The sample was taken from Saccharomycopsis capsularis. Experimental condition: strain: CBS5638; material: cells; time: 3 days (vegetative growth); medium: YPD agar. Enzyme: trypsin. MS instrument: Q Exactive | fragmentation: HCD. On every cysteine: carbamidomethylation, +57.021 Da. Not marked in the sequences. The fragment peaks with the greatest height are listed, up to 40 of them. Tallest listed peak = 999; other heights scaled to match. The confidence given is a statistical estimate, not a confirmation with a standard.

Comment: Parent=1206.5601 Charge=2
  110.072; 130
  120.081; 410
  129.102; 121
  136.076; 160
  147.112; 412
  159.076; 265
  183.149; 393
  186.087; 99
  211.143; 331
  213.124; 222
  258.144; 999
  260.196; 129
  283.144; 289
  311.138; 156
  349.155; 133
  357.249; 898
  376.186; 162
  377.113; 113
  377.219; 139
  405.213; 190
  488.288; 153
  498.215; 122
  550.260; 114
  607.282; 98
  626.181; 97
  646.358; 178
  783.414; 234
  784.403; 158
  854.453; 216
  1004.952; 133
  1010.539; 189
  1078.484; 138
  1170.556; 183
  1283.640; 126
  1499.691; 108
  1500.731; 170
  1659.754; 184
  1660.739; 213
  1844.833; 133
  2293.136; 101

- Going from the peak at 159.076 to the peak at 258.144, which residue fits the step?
  The step is 99.068; valine (V) has residue mass 99.068 and matches it.

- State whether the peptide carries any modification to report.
  None.

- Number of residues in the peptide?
  Its length is 22 residues.

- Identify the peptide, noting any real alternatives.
  1. TGVFYGQCSELCGVAHSAMPIK, 99%

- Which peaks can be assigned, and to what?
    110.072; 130 Imm-H
  120.081; 410 Imm-F
  129.102; 121 y1-18
  136.076; 160 Imm-Y
  147.112; 412 y1
  159.076; 265 b2
  183.149; 393 internal-PI-28
  186.087; 99 internal-GQ
  211.143; 331 internal-PI
  213.124; 222 none
  258.144; 999 b3
  260.196; 129 y2
  283.144; 289 internal-FY-28
  311.138; 156 internal-FY
  349.155; 133 none
  357.249; 898 y3
  376.186; 162 none
  377.113; 113 internal-CSE
  377.219; 139 a4
  405.213; 190 b4
  488.288; 153 y4
  498.215; 122 none
  550.260; 114 b5-18
  607.282; 98 b6-18
  626.181; 97 none
  646.358; 178 y6
  783.414; 234 y7
  784.403; 158 none
  854.453; 216 y8
  1004.952; 133 none
  1010.539; 189 y10
  1078.484; 138 none
  1170.556; 183 y11
  1283.640; 126 y12
  1499.691; 108 none
  1500.731; 170 none
  1659.754; 184 y15
  1660.739; 213 none
  1844.833; 133 y17
  2293.136; 101 none

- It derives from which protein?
  Cytochrome c oxidase polypeptide II (DASC09_054680, A0AAV5QWC0, Saccharomycopsis crataegensis), residues 55 to 76.

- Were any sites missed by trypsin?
  Missed cleavages: none.

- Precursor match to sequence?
  Compared with the calculated m/z (1206.5609), the error amounts to -0.6 ppm.